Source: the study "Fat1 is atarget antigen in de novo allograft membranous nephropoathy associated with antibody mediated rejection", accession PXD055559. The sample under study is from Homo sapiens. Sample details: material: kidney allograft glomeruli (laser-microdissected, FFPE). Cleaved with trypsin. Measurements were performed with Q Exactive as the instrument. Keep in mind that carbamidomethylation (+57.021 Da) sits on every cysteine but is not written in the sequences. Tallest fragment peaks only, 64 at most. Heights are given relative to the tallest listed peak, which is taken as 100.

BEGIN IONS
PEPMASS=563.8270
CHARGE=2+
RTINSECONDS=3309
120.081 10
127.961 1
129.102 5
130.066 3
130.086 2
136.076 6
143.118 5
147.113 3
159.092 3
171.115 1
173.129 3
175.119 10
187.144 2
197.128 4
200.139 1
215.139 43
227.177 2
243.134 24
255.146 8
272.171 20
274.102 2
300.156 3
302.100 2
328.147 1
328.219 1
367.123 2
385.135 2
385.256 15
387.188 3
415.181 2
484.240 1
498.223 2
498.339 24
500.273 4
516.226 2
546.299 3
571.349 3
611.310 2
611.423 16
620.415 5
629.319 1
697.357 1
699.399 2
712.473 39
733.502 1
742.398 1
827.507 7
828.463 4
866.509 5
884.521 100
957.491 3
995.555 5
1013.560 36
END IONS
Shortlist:
#1 LEGDTLIIPR, probability 0.99
Mods: none
Calculated mass: 1125.6394 Da
Backbone bonds with an ion: 9 of 9
Source protein: Basement membrane-specific heparan sulfate proteoglycan core protein (HSPG2, P98160)
Location: 3258-3267
Taxon: Homo sapiens
Annotation: 175.119 is y1, 215.139 is a2, 227.177 is int LI, 243.134 is b2, 255.146 is y2-17, 272.171 is y2, 274.102 is int GDT, 300.156 is b3, 302.100 is int EGD, 385.256 is y3, 387.188 is a4, 415.181 is b4, 498.223 is b5-18, 498.339 is y4, 516.226 is b5, 611.310 is b6-18, 611.423 is y5, 629.319 is b6, 712.473 is y6, 742.398 is b7, 827.507 is y7, 866.509 is y8-18, 884.521 is y8, 995.555 is y9-18, 1013.560 is y9